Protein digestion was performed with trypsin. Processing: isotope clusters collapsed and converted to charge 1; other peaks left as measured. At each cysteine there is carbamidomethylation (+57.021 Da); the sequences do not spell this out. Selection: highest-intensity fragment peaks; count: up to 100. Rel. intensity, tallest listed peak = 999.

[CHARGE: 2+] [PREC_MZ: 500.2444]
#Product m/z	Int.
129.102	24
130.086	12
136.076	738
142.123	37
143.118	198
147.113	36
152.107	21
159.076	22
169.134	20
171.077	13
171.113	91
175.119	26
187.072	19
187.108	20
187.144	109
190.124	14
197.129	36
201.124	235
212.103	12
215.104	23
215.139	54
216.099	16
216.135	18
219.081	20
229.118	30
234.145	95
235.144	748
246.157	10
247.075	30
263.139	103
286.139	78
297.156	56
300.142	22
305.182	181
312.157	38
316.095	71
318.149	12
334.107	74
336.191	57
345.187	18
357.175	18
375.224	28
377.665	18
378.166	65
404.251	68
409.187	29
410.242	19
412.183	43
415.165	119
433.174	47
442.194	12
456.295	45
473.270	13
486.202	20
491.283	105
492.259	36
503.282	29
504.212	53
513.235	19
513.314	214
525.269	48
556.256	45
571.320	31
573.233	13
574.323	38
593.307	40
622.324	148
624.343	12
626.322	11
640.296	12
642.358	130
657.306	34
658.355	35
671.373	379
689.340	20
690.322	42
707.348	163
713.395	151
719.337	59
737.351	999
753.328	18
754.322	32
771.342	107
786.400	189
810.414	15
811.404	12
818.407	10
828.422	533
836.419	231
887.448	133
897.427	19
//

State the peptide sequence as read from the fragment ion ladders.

For precursor m/z 500.2444 and charge 2+: neutral mass 998.474 Da.

y-ion series, C-terminus onward, starting at 19.018 (water plus a proton):
y1 147.113: +128.095 = K
y2 234.145: +87.032 = S
y3 305.182: +71.037 = A
y4 404.251: +99.069 = V
y5 491.283: +87.032 = S
y6 622.324: +131.041 = M
y7 737.351: +115.027 = D
y8 836.419: +99.068 = V
Interval from the last y ion to the full peptide (MH+): 163.06 = Y

b series, read from the N-terminus, starting from a proton (1.007):
b2 263.139: +262.132 = tentatively V + Y, order unknown
b3 378.166: +115.027 = D

Peptide match YVDMSVASK; calc. mass 998.474 Da.

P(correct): 99%
Peaks accounted for: 147.113: y1, 234.145: y2, 305.182: y3, 404.251: y4, 491.283: y5, 622.324: y6, 737.351: y7, 836.419: y8, 263.139: b2, 378.166: b3, 129.102: y1-H2O, 130.086: y1-NH3, 216.135: y2-H2O, 473.270: y5-H2O, 719.337: y7-H2O, 818.407: y8-H2O, 235.144: a2, 143.118: internal VA-CO, 159.076: internal AS, 171.113: internal VA, 187.108: internal SV, 215.104: internal VD, 219.081: internal MS, 247.075: internal DM, 316.095: internal DMS-H2O, 318.149: internal MSV, 334.107: internal DMS, 433.174: internal VDMS, 136.076: immonium Y